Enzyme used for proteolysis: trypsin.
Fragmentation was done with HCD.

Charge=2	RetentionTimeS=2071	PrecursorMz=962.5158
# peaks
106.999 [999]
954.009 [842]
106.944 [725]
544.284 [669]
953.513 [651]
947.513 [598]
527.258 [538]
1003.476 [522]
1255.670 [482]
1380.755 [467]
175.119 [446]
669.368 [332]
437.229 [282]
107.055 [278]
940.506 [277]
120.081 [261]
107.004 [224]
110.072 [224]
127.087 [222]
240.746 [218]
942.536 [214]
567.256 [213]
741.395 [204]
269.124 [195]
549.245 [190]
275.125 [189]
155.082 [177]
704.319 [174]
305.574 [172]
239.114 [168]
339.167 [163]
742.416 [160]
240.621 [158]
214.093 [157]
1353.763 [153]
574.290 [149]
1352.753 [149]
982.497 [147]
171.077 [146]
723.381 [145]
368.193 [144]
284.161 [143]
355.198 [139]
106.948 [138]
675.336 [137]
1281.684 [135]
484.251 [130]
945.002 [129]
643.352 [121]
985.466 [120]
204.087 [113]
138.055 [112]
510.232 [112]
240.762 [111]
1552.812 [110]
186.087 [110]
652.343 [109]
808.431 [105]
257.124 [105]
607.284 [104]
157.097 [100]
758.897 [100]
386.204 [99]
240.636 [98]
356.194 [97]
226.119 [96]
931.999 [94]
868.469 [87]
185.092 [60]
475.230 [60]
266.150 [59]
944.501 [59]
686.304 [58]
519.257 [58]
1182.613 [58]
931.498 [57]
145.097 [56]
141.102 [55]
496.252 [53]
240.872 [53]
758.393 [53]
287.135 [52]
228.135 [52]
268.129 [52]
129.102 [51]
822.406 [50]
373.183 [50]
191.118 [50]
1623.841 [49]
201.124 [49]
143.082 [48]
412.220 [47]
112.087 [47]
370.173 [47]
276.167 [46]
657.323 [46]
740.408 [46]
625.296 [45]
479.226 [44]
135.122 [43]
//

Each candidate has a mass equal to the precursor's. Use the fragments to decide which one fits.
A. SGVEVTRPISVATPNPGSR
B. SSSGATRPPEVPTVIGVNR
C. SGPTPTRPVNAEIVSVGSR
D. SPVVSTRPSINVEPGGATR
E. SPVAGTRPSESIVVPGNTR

E, peptide SPVAGTRPSESIVVPGNTR. b and y ions with a match: 1 for A, 2 for B, 1 for C, 4 for D and 16 for E.

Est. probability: 0.99
Marked peaks:
mz,ion
112.09,immonium R-NH3
157.10,a2+
175.12,y1+
185.09,b2+
228.14,int(VAG)
266.15,b3-H2O+
269.12,int(PGN)
276.17,y2+
284.16,b3+
355.20,b4+
368.19,int(VPGN)
370.17,int(PGNT)
373.18,y3-NH3+
412.22,b5+
527.26,y5-NH3+
544.28,y5+
643.35,y6+
652.34,b7-NH3+
669.37,b7+
742.42,y7+
942.54,y9+
953.51,prec-H2O++
954.01,prec-NH3++
982.50,b10+
1182.61,b12+
1255.67,y12+
1281.68,b13+
1352.75,a14+
1353.76,a14+ iso1
1380.76,b14+
1552.81,y15-NH3+
1623.84,y16-NH3+